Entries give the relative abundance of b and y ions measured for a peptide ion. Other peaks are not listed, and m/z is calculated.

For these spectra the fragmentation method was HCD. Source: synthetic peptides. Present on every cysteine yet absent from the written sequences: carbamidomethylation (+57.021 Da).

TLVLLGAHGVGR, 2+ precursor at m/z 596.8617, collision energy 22
175.119; 15 y1
215.139; 91 b2
232.140; 28 y2
314.207; 108 b3
383.720; 20 y8^2
388.230; 43 y4
427.292; 87 b4
440.262; 88 y9^2
489.796; 171 y10^2
525.289; 60 y5
540.376; 54 b5
546.338; 14 y11^2
596.326; 999 y6
653.348; 275 y7
668.434; 10 b7
766.432; 128 y8
805.493; 25 b8
862.515; 11 b9
879.516; 123 y9
961.583; 23 b10
978.584; 50 y10

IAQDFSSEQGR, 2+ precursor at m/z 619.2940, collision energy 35
175.119; 156 y1
185.128; 340 b2
232.140; 195 y2
313.187; 114 b3
332.156; 17 y6^2
360.199; 280 y3
405.691; 20 y7^2
428.214; 108 b4
463.204; 11 y8^2
489.242; 218 y4
527.233; 53 y9^2
562.752; 18 y10^2
575.282; 17 b5
576.274; 512 y5
663.306; 999 y6
810.374; 850 y7
925.401; 976 y8
1053.460; 368 y9
1124.497; 321 y10

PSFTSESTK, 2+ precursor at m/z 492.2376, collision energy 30
147.113; 92 y1
185.092; 422 b2
248.160; 55 y2
332.160; 49 b3
335.193; 125 y3
400.195; 15 y7^2
433.208; 39 b4
464.235; 39 y4
520.240; 8 b5
551.267; 169 y5
649.283; 13 b6
652.315; 340 y6
736.315; 13 b7
799.383; 659 y7
886.415; 999 y8

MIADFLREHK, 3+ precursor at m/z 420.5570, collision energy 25
147.113; 59 y1
245.132; 82 b2
284.172; 40 y2
316.169; 5 b3
413.214; 6 y3
415.238; 111 y6^2
472.751; 53 y7^2
508.270; 999 y8^2
564.812; 557 y9^2
569.315; 17 y4
682.399; 14 y5
829.468; 14 y6
944.495; 23 y7
976.492; 4 b8
1015.532; 12 y8

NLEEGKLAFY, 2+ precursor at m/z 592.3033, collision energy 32
182.081; 999 y1
228.134; 667 b2
329.150; 487 y2
357.177; 263 b3
698.387; 348 y6
784.420; 140 b7
827.430; 338 y7
855.457; 437 b8
956.472; 439 y8

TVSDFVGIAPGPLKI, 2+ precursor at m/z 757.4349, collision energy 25
132.102; 6 y1
201.123; 479 b2
260.197; 117 y2
288.155; 92 b3
373.281; 7 y3
403.182; 143 b4
470.334; 53 y4
482.813; 7 y10^2
527.355; 44 y5
550.251; 190 b5
556.347; 22 y11^2
624.408; 999 y6
649.319; 129 b6
657.377; 44 y13^2
691.888; 8 b14^2
695.445; 612 y7
706.341; 63 b7
706.911; 7 y14^2
808.529; 115 y8
819.425; 97 b8
865.551; 939 y9
890.462; 103 b9
964.619; 367 y10
1044.536; 11 b11
1111.687; 108 y11
1226.714; 92 y12
1254.673; 23 b13
1313.746; 501 y13

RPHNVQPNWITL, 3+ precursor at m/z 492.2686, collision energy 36
132.102; 431 y1
233.150; 588 y2
253.135; 145 b4^2
254.161; 335 b2
302.669; 115 b5^2
366.699; 427 b6^2
391.220; 115 b3
415.225; 60 b7^2
472.246; 151 b8^2
505.263; 112 b4
565.286; 101 b9^2
604.331; 235 b5
732.390; 999 b6
943.486; 513 b8
1129.565; 68 b9

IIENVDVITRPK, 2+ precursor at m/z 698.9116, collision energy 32
147.113; 23 y1
227.175; 522 b2
244.166; 138 y2
356.218; 137 b3
400.267; 101 y3
414.751; 9 y7^2
464.285; 28 y8^2
470.261; 130 b4
501.314; 247 y4
521.306; 81 y9^2
569.329; 99 b5
577.332; 88 b10^2
585.828; 273 y10^2
614.398; 424 y5
642.370; 180 y11^2
684.356; 58 b6
713.467; 385 y6
783.425; 23 b7
828.494; 999 y7
896.509; 8 b8
927.562; 266 y8
1041.605; 398 y9
1170.648; 708 y10
1283.732; 50 y11